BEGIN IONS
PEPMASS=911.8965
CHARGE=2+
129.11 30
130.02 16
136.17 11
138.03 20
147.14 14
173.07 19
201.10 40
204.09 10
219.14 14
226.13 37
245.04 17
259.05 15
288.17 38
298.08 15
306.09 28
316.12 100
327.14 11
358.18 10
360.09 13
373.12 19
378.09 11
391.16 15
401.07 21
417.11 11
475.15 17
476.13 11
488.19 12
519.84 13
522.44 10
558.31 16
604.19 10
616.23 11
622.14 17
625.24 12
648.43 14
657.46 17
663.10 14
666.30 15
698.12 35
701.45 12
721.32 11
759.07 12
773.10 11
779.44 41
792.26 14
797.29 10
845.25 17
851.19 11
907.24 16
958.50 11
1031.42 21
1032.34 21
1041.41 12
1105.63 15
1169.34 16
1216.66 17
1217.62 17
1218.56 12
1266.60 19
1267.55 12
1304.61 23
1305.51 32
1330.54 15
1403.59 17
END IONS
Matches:
1. AEDLPQM[Oxidation]DDAVM[Oxidation]DNVK	99%
Molecular formula: C73H119N19O31S2; Theoretical neutral mass: 1821.7761 Da; Error: +1.3 ppm; Bonds covered: 9 of 15; Source protein: Dysferlin (Dysf, Q9ESD7); Observed mass: 1821.778 Da; Order taken from the database: A1-E2, P5-Q6, M7-D9, V11-M12, N14-V15
Peak labels: y_1-H2O 129.11; y_1 147.14; a_2 173.07; b_2 201.10; a_3 288.17; b_3-H2O 298.08; b_3 316.12; y_3 360.09; y_4 475.15; y_12++ 698.12; y_6 721.32; y_7 792.26; b_9 1031.42; y_10 1169.34; b_12-H2O 1330.54

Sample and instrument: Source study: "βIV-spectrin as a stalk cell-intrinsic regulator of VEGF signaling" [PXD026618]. Sample species: Mus musculus. Conditions of this sample: material: endothelial cells. MS used: Orbitrap Fusion Lumos. Fragment masses are of low resolution, good to about 0.5 m/z.